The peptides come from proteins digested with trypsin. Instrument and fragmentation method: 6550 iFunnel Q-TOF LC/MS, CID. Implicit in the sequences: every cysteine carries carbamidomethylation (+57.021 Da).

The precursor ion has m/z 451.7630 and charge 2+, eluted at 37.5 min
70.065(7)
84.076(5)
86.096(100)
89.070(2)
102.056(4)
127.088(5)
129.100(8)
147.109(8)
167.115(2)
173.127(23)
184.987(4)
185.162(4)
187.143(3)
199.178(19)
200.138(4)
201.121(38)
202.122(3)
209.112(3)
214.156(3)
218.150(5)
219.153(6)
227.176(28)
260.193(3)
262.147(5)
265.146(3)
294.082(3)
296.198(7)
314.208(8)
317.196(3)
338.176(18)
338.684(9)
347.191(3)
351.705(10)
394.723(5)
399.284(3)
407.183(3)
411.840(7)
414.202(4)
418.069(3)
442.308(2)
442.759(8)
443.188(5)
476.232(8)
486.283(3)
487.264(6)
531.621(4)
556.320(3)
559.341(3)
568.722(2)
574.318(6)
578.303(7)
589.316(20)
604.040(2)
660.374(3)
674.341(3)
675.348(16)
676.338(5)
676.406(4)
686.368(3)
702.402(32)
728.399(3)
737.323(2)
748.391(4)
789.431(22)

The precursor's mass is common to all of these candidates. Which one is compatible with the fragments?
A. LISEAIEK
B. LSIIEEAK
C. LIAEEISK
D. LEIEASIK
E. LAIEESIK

B
The b and y ions that match come to 6 for A, 9 for B, 4 for C, 2 for D and 2 for E.

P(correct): 0.99
Explained peaks: 86.096: immonium L/I; 129.100: y1-H2O; 173.127: a2; 199.178: internal II-CO; 200.138: y2-H2O; 201.121: b2; 202.122: b2 isotope; 218.150: y2; 227.176: internal II; 296.198: b3-H2O; 314.208: b3; 347.191: y3; 351.705: y6^2; 442.759: precursor-H2O^2; 476.232: y4; 589.316: y5; 702.402: y6; 789.431: y7